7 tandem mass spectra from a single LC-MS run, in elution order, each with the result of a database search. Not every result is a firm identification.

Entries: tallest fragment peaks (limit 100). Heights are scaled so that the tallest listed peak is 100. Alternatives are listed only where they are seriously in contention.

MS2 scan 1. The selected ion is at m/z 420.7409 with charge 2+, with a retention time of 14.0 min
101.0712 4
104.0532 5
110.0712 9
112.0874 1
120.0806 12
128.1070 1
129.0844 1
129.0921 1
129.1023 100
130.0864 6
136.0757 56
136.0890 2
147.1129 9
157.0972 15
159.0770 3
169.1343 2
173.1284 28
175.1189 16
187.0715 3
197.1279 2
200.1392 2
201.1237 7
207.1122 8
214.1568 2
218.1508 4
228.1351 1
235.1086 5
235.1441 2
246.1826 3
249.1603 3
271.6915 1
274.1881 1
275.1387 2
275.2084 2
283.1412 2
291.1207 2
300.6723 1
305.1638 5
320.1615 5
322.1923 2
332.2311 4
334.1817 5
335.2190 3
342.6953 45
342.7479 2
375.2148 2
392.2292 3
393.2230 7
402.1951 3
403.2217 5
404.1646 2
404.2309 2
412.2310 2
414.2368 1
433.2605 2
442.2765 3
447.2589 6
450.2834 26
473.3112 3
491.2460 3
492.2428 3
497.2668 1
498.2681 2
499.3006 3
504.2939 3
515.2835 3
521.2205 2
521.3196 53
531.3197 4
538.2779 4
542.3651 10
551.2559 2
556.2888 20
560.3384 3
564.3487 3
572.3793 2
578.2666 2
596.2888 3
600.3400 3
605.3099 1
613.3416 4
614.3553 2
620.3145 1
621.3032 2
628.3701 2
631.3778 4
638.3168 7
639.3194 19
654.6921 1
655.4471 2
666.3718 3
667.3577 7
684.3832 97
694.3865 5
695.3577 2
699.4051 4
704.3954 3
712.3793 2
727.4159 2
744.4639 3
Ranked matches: {"GVYAFRK": "more likely than not"}
Labelled peaks: 147.1129 y1, 450.2834 y3, 521.3196 y4, 684.3832 y5, 342.6953 y5^2, 392.2292 y6^2, 157.0972 b2, 320.1615 b3, 130.0864 y1-NH3, 433.2605 y3-NH3, 504.2939 y4-NH3, 667.3577 y5-NH3, 334.1817 y5-NH3^2, 129.1023 a2, 412.2310 prec-NH3^2, 207.1122 int YA-CO, 235.1086 int YA, 375.2148 int AFR, 538.2779 int YAFR, 112.0874 imm R-NH3, 120.0806 imm F, 136.0757 imm Y
Probable co-eluting peptide: TGDKILAIDGKK, 3+, precursor 420.25. Ions: 159.0770 b2, 275.2084 y2, 332.2311 y3, 447.2589 y4, 515.2835 b5, 560.3384 y5, 628.3701 b6, 631.3778 y6, 699.4051 b7, 744.4639 y7

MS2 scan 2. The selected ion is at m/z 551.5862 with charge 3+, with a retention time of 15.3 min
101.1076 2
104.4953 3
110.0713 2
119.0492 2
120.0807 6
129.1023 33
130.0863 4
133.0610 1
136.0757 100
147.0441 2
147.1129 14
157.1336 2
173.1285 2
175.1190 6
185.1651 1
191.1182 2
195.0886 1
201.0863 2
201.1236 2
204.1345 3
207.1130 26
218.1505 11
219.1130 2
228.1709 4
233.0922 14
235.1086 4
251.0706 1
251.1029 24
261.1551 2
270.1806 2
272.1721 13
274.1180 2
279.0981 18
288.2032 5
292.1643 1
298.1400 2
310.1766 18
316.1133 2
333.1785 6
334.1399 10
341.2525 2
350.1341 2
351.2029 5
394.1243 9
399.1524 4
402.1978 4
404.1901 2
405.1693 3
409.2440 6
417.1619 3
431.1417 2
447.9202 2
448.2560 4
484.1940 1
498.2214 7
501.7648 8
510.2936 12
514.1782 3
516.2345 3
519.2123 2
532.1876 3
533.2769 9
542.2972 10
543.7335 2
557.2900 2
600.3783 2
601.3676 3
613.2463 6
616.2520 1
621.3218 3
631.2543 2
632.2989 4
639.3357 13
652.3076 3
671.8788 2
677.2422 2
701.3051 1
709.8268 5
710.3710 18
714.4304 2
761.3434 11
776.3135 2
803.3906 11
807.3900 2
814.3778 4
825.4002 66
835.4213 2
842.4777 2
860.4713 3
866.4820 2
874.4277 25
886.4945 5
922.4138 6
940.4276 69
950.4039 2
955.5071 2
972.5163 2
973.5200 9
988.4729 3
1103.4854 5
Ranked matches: no confident match

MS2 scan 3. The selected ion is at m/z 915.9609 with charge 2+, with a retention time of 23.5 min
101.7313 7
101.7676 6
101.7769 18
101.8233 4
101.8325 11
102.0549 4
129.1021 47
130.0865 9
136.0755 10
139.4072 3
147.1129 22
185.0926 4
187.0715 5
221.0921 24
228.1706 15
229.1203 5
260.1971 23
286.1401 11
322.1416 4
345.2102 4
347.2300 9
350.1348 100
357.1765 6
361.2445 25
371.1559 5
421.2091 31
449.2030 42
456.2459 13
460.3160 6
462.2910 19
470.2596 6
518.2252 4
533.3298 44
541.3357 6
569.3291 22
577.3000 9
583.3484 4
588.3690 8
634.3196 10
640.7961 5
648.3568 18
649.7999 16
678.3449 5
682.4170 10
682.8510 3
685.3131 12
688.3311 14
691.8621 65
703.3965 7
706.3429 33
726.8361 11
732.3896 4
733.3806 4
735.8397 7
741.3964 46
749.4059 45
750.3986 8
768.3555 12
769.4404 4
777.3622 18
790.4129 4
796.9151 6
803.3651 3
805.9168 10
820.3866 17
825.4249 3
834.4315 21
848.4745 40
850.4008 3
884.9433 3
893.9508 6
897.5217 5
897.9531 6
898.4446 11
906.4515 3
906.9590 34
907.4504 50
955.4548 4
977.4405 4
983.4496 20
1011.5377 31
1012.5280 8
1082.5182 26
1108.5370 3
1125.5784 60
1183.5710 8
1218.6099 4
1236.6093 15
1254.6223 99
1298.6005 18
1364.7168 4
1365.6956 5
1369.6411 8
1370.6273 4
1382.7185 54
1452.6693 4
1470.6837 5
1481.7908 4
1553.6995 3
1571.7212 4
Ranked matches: unidentified

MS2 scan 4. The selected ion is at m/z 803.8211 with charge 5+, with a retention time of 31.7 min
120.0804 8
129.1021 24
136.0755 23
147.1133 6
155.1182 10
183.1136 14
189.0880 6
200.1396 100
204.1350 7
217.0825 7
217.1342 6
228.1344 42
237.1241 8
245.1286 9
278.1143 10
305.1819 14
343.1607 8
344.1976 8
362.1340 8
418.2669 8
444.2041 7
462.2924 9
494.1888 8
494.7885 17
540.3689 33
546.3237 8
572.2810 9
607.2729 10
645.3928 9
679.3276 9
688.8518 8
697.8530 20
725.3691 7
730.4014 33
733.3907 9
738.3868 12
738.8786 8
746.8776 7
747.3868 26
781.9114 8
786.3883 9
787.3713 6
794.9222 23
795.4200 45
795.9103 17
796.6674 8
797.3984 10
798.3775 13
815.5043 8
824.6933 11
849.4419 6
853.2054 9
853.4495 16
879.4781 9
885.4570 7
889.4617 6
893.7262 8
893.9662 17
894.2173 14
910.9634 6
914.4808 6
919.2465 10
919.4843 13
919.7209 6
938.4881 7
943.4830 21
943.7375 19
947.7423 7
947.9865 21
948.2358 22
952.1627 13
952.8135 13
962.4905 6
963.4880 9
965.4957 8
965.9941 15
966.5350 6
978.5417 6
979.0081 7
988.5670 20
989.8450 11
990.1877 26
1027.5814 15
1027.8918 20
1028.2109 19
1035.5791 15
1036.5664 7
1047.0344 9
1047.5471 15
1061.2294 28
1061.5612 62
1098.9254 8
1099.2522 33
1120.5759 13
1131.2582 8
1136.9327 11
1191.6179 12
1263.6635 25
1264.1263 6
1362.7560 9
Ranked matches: {"NLDTYNLTLLNSKGEVFYGDHNNLYKPSKVDLTTK": "highly likely"}
PTMs: none
Formula: C180H280N46O58
Error: +7.9 ppm
Species: Cellulophaga lytica
Labelled peaks: 147.1133 y1, 462.2924 y4, 988.5670 y9, 494.7885 y9^2, 879.4781 y15^2, 965.4957 y17^2, 1047.0344 y18^2, 1120.5759 y19^2, 747.3868 y19^3, 952.1627 y25^3, 989.8450 y26^3, 1061.2294 y28^3, 1098.9254 y29^3, 1136.9327 y30^3, 228.1344 b2, 343.1607 b3, 444.2041 b4, 607.2729 b5, 129.1021 y1-H2O, 200.1396 a2, 494.1888 int DTYN, 120.0804 imm F, 136.0755 imm Y, 965.9941 y17^2 iso1, 990.1877 y26^3 iso1, 1061.5612 y28^3 iso1

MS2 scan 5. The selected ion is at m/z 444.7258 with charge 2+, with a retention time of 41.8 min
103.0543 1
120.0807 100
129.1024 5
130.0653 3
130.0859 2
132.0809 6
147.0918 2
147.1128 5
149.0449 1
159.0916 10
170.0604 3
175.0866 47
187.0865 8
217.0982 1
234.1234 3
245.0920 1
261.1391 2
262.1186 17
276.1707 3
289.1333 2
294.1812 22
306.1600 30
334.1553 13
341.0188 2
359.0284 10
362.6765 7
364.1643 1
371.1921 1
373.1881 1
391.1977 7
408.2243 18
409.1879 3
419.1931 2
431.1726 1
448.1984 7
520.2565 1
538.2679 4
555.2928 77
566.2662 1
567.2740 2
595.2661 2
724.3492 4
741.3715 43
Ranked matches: unassigned

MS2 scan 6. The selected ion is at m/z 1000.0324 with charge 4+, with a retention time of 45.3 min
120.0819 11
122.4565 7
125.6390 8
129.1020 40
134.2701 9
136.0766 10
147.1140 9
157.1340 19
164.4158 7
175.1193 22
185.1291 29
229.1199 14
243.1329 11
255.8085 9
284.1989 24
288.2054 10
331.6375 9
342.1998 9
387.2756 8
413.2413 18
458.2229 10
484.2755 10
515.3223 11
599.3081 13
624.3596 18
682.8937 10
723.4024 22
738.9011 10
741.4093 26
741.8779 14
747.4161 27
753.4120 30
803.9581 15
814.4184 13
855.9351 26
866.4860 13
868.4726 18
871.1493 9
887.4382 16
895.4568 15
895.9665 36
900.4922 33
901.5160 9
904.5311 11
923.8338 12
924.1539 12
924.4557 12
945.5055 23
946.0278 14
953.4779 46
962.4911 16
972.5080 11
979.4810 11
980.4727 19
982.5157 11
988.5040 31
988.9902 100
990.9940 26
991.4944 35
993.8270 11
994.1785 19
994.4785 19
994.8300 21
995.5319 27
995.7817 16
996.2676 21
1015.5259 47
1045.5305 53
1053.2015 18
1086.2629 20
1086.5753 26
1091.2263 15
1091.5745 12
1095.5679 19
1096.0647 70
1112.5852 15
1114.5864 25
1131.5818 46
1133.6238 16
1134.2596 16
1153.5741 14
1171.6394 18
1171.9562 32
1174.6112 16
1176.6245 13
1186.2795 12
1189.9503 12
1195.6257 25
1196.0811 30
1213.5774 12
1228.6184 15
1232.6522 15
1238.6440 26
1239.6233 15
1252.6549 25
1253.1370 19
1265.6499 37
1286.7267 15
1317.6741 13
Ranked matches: no confident match

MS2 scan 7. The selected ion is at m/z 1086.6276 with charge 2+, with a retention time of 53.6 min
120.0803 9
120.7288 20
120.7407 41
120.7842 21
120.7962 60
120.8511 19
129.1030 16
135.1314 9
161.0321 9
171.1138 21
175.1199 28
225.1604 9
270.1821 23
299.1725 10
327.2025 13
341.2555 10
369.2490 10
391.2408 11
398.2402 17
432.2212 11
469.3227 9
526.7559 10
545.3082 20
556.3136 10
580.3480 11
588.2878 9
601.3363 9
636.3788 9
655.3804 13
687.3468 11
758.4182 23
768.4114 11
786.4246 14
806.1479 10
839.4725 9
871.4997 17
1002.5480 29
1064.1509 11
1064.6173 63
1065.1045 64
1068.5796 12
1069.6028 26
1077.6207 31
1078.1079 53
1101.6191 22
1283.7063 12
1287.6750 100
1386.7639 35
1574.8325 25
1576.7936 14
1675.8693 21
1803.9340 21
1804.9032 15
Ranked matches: no confident match
Several fragments fit a peptide of similar m/z: VAVVGATGMVGEVMLNVLQER, 2+, precursor 1086.58. Ions: 171.1138 b2, 175.1199 y1, 270.1821 b3, 369.2490 b4, 432.2212 y3, 545.3082 y4, 655.3804 b8, 758.4182 y6, 871.4997 y7, 1287.6750 y11

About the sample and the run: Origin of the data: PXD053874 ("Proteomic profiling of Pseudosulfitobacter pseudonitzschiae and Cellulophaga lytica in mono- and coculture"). Species in the dataset: Cellulophaga lytica and Pseudosulfitobacter pseudonitzschiae. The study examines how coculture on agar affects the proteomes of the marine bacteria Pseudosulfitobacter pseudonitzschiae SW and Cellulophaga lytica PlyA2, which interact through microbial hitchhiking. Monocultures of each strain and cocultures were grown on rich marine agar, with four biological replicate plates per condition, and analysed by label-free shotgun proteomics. Conditions of this sample: material: cells from agar colonies; medium: RMAR agar (1.2% agar). The enzyme used for digestion was trypsin. Data were collected with HCD fragmentation on Orbitrap Exploris 480.